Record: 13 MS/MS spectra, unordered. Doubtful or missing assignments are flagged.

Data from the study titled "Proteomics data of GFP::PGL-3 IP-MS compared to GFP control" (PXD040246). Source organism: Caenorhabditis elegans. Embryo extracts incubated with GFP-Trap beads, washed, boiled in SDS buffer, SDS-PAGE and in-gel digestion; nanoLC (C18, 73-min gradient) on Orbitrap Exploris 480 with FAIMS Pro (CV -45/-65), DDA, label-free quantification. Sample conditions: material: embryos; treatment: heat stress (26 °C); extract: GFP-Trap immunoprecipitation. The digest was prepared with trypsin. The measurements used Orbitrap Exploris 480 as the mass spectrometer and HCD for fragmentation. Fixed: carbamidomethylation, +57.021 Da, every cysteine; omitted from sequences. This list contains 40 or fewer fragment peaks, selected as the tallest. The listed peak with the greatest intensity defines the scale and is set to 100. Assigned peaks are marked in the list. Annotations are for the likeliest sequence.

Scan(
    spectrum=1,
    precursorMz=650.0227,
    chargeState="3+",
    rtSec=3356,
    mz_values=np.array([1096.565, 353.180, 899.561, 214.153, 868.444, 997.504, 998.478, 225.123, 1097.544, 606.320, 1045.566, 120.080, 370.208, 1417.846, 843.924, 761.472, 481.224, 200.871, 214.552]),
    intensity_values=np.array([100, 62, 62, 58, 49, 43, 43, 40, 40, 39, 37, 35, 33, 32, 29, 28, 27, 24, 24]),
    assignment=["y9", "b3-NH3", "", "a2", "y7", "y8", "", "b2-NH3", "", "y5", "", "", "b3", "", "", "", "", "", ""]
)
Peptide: QIQLANAIVEYVSESKR
Reliability: 90%
Lower-ranked matches: none found
Precursor mass error: +1.9 ppm; Precursor neutral mass: 1947.046 Da; Order taken from the database: Q1-Q3, L4-I8, Y11-V12, S13-R17

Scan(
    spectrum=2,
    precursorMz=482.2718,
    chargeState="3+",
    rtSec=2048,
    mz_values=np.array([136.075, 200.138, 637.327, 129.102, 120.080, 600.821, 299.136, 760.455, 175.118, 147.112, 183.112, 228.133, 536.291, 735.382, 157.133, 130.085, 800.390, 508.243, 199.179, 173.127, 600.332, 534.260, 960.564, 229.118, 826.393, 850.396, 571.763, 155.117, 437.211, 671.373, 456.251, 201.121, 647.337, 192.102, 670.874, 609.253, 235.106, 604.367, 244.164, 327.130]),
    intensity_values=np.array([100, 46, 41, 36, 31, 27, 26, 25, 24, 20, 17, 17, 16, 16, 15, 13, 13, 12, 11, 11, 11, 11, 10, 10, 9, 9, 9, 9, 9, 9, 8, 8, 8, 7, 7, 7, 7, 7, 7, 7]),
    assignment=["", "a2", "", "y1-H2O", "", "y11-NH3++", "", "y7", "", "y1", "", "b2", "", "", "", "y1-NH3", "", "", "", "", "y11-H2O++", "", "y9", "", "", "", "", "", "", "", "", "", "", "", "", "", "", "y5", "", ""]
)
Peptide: NLQESLGVDKLTK
Reliability: 90%
Lower-ranked matches: none found
Precursor mass error: +0.2 ppm; Precursor neutral mass: 1443.794 Da; Order taken from the database: N1-L2, Q3-E4, S5-L6, G7-V8, D9-T12

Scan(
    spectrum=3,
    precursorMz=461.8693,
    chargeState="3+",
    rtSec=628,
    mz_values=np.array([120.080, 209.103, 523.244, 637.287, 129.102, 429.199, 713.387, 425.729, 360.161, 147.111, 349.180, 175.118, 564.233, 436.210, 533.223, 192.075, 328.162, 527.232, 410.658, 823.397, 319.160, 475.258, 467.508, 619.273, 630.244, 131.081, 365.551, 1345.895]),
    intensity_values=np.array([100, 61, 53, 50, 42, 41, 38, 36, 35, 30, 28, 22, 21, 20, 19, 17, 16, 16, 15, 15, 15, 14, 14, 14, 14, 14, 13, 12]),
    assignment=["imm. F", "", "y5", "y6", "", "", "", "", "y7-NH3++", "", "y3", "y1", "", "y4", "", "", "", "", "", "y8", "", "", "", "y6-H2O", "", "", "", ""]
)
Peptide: FM[+15.9949]EHSVNSSSSR
Reliability: 95%
Lower-ranked matches: none found
Precursor mass error: -1.7 ppm; Precursor neutral mass: 1382.586 Da; Order taken from the database: F1-H4, S5-V6

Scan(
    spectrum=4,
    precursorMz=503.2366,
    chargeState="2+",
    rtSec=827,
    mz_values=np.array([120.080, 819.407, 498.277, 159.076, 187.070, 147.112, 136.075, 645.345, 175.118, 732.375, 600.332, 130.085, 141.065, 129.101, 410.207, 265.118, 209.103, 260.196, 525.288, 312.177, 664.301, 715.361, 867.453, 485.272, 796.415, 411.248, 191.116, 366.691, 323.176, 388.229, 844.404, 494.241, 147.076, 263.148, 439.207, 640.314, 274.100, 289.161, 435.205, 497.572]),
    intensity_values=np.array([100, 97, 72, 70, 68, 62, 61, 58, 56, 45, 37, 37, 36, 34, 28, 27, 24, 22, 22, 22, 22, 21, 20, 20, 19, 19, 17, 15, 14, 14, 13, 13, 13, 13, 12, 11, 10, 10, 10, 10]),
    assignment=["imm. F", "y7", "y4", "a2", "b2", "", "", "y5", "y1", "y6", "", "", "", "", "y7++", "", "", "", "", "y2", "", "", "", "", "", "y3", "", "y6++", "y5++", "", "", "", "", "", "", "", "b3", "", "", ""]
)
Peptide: GESSFSVHR
Reliability: 90%
Lower-ranked matches: none found
Precursor mass error: -8.9 ppm; Precursor neutral mass: 1004.459 Da; Order taken from the database: G1-E2

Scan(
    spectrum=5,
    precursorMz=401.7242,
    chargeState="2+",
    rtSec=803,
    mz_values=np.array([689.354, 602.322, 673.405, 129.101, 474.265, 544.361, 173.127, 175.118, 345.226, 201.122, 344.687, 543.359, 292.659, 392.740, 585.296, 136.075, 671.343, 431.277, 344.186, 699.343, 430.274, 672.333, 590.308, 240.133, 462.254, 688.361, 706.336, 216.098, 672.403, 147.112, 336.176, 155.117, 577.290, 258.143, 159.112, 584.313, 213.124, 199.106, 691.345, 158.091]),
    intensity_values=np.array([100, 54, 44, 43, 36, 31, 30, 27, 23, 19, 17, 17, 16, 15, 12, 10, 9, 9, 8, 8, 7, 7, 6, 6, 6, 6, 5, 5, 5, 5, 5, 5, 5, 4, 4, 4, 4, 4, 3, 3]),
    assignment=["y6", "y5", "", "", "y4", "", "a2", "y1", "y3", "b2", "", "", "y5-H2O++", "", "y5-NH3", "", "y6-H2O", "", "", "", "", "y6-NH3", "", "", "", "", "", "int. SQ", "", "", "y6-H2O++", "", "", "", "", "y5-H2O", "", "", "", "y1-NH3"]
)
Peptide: LSQEGIR
Reliability: 95%
Lower-ranked matches: none found
Precursor mass error: -0.8 ppm; Precursor neutral mass: 801.434 Da; Order taken from the database: G5-I6

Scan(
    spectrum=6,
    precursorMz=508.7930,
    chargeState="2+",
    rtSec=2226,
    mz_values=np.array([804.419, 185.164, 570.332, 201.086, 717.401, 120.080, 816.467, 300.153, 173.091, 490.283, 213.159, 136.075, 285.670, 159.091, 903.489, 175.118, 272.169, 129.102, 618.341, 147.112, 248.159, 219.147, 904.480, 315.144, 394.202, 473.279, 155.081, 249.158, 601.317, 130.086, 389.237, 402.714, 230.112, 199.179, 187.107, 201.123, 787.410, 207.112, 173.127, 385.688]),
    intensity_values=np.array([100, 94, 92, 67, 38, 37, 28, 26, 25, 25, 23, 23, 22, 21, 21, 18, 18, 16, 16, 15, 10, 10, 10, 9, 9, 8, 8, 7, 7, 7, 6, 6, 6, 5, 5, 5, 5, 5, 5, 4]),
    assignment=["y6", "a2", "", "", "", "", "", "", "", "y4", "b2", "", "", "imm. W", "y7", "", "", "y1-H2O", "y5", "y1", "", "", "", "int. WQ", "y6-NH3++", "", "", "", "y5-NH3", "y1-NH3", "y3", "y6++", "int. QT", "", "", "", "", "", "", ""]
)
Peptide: IVWQTLEK
Reliability: 98%
Lower-ranked matches: none found
Precursor mass error: +1.2 ppm; Precursor neutral mass: 1015.571 Da; Order taken from the database: L6-E7

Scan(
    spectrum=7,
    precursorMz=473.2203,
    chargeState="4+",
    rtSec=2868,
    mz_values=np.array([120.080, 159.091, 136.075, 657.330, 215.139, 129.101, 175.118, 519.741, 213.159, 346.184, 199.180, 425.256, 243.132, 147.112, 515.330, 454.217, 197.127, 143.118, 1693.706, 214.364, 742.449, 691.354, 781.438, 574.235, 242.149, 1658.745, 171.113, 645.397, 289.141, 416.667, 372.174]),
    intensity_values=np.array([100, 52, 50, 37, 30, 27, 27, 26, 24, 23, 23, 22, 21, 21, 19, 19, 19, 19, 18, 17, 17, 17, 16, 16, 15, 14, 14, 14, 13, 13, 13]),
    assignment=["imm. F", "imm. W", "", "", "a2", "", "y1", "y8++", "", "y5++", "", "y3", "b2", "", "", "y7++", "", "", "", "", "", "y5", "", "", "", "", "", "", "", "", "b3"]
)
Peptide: IEEFWFMTDHEHLR
Reliability: 95%
Lower-ranked matches: none found
Precursor mass error: -2.4 ppm; Precursor neutral mass: 1888.852 Da; Order taken from the database: I1-E2, F4-F6, T8-D9, H10-E11, H12-L13

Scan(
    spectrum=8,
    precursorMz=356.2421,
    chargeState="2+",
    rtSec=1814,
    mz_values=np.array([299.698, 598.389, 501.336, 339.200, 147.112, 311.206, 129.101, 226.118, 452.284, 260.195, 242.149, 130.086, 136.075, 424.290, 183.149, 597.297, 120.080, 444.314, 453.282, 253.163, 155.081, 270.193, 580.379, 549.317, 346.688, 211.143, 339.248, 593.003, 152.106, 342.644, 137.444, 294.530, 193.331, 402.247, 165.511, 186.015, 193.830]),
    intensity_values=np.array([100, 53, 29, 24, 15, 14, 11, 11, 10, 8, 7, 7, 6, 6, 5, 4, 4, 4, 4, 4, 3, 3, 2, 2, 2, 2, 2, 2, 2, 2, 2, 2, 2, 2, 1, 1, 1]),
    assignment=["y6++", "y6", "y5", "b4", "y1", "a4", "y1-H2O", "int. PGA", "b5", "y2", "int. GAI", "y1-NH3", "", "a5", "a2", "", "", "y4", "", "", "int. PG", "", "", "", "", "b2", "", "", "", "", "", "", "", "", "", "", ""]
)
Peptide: LPGAILK
Reliability: 90%
Lower-ranked matches: none found
Precursor mass error: +0.8 ppm; Precursor neutral mass: 710.470 Da; Order taken from the database: none

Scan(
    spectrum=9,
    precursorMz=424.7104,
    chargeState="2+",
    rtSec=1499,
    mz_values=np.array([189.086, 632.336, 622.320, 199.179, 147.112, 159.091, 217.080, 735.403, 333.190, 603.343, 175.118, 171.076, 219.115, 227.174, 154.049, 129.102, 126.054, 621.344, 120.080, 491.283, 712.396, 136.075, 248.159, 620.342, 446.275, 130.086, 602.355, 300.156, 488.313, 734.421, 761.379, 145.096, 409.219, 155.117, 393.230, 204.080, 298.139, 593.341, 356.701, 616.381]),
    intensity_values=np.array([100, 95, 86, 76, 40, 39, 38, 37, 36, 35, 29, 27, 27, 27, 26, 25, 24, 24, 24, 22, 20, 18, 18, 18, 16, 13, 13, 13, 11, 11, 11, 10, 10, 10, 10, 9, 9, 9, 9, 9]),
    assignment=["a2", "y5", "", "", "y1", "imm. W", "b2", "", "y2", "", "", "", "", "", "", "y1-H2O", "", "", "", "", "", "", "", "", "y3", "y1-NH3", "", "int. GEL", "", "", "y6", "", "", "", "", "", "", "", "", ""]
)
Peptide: SEGELWK
Reliability: 85%
Lower-ranked matches: none found
Precursor mass error: -1.6 ppm; Precursor neutral mass: 847.406 Da; Order taken from the database: G3-E4

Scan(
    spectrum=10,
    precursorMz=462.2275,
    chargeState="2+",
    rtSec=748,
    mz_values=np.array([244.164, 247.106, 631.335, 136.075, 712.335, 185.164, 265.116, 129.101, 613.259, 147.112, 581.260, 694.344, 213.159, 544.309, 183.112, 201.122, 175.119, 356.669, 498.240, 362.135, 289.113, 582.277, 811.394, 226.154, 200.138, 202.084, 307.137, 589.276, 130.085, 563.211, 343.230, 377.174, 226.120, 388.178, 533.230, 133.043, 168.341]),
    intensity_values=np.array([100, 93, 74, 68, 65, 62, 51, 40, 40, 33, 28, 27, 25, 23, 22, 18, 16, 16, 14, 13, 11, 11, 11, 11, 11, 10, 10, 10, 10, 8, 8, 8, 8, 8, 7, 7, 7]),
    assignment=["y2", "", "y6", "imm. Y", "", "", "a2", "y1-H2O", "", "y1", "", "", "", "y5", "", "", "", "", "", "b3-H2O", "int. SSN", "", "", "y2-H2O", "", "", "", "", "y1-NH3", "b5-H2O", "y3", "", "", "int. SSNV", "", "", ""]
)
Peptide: EYSSNVPK
Reliability: 90%
Lower-ranked matches: none found
Precursor mass error: +0.9 ppm; Precursor neutral mass: 922.440 Da; Order taken from the database: E1-Y2, S4-N5

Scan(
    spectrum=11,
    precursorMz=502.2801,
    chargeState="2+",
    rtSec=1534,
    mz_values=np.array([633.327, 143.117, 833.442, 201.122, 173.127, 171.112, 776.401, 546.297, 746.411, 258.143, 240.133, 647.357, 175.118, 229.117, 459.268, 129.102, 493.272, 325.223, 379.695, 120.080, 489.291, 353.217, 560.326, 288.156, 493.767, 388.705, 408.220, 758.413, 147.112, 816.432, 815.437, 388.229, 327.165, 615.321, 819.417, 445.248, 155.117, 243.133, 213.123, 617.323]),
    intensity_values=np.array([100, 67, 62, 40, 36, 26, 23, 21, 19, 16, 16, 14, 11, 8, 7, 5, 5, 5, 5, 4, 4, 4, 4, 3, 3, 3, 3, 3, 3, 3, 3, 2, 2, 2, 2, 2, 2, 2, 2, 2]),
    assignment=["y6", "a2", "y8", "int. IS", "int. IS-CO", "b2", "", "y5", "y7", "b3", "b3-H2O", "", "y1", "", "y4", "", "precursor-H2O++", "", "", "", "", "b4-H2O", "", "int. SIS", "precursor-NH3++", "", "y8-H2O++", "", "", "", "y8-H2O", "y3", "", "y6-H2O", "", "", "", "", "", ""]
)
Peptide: GISISSANVR
Reliability: 98%
Lower-ranked matches: none found
Precursor mass error: -0.2 ppm; Precursor neutral mass: 1002.546 Da; Order taken from the database: G1-I2, N8-V9

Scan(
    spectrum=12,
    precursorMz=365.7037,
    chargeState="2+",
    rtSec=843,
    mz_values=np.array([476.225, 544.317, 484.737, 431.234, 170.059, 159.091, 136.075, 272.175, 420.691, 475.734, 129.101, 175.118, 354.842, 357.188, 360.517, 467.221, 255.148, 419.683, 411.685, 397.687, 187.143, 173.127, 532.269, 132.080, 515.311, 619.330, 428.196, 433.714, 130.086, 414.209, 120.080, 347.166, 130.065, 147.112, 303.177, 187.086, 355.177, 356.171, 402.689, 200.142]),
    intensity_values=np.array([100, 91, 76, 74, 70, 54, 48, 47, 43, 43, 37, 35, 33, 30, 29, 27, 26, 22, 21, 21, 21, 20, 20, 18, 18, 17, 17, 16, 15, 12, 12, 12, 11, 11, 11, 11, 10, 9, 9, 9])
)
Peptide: none found
Precursor neutral mass: 729.393 Da

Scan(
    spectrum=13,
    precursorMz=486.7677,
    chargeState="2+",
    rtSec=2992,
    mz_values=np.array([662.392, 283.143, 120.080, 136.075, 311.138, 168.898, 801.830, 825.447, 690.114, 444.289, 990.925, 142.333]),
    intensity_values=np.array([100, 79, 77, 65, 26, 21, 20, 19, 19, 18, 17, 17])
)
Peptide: no peptide assigned
Precursor neutral mass: 971.521 Da